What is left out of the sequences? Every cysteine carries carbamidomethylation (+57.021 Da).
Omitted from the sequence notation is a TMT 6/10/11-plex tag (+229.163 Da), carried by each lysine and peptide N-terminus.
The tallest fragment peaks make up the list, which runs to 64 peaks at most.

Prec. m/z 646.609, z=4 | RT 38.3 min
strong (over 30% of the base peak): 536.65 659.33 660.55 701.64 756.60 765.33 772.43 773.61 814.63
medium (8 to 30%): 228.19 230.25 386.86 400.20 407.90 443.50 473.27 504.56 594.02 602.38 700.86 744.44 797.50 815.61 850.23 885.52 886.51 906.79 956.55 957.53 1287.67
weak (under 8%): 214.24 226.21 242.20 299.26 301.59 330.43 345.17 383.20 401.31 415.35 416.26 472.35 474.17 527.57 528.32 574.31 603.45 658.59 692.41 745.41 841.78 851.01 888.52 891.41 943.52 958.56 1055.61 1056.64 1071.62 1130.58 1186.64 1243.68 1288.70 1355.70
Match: DAGEGLLAVQITDQEGKPQR
Estimated confidence: 0.99
PTMs: only the fixed ones
Molecular formula: C105[13C]8H189N29[15N]2O37
Monoisotopic mass: 2582.4070 Da
Cleavages seen: 16 of 19
Precursor neutral mass: 2582.407 Da
Annotation: b6 772.43 | b5 659.33 | y11 2+ 765.33 | b6 isotope 773.61 | y7 2+ 536.65 | y12 2+ or y5 814.63 | y13 2+ 850.23 | y10 2+ 700.86 | a6 744.44 | b7 885.52 | b8 956.55 | y3 400.20 | b4 602.38 | b8 isotope 957.53 | y5 2+ 407.90 | b7 2+ 443.50 | y8 2+ 594.02 | b7 isotope 886.51 | b6 2+ 386.86 | y14 2+ 906.79 | y9 1287.67 | b3 473.27 | y5-NH3 797.50 | y3-NH3 383.20 | b2 416.26 | b9 1055.61 | b1 345.17 | y9 isotope 1288.70 | b4 isotope 603.45 | y8 1186.64 | b9 isotope 1056.64 | y6 2+ 472.35 | y6 943.52 | y7 1071.62 | a4 574.31 | b3 isotope 474.17

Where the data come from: Organism(s): Mus musculus. Proteins were digested with trypsin. MS instrument: Orbitrap Eclipse. MS2 resolution: low (0.5 m/z tolerance).